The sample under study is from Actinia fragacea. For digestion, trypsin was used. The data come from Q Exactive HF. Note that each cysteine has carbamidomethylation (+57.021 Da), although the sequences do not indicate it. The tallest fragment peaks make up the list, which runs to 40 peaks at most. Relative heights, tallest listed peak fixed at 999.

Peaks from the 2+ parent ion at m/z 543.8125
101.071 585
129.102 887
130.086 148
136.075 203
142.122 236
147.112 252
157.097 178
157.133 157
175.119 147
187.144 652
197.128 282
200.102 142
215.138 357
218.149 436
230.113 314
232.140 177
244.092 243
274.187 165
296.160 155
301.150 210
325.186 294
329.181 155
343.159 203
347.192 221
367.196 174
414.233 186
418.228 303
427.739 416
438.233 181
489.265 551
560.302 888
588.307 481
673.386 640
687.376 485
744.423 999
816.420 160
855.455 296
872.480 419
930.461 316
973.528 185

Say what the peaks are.
ion	m/z
y8	744.423
y6	560.302
y1-H2O	129.102
a2	187.144
y7	673.386
imm Q	101.071
y5	489.265
y2	218.149
y9	872.480
y9-H2O 2+	427.739
b2	215.138
int. TQ	230.113
y4	418.228
y9-NH3	855.455
b3-H2O	325.186
b2-H2O	197.128
y1	147.112
y3	347.192
int. TQA	301.150
int. AAAE	343.159
b4	414.233
y10	973.528
y3-H2O	329.181
y1-NH3	130.086
int. QA	200.102

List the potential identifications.
LTQALAAAEAK
Reliability: confident, 99%
Likely co-fragmented peptide: GVNEVNLEGR (2+, m/z 543.78): b2 157.097, y1 175.119, y2 232.140, y5 588.307, y6 687.376, y7 816.420, y8 930.461